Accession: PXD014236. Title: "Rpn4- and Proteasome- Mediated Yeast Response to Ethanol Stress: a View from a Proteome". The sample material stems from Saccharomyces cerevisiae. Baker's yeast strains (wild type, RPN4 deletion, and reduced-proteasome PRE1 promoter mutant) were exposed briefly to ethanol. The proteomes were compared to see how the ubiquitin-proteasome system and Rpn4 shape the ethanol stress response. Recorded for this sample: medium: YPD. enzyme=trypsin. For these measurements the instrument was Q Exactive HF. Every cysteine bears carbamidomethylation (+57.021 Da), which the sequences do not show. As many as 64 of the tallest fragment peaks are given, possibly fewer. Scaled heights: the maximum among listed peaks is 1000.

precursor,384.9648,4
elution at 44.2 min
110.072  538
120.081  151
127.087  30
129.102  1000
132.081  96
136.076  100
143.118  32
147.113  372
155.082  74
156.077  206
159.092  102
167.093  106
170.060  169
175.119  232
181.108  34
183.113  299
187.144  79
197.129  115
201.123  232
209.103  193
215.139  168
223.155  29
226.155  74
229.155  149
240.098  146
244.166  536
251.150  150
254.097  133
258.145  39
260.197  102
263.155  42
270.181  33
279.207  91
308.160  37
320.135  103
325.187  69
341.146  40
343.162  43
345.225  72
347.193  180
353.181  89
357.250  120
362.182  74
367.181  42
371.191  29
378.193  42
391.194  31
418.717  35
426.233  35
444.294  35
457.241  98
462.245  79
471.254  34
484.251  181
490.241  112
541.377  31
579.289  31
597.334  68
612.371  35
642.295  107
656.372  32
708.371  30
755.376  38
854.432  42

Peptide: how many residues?
Length: 13 residues.

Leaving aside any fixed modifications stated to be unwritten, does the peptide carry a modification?
Negative.

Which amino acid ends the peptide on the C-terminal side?
K, that is, lysine.

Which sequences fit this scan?
VKNDLLEQLHAEK 99%

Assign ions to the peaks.
y(1)-H2O 129.10, imm(H) 110.07, y(1) 147.11, y(4) 484.25, y(3) 347.19, b(4) 457.24, internal-LEQ-H2O 353.18, b(8)-NH3^2 462.25, b(3)-NH3 325.19, y(5) 597.33, internal-NDL 343.16, y(7) 854.43, y(2)-H2O 258.15, y(7)-H2O^2 418.72, internal-KNDL 471.25, y(6)-NH3 708.37, internal-LEQ 371.19

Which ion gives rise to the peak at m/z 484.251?
For m/z 484.251, the assignment is y(4): the last 4 residues (HAEK), charge 1+.

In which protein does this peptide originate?
Ribose-5-phosphate isomerase (RKI1, Q12189), residues 173 to 185.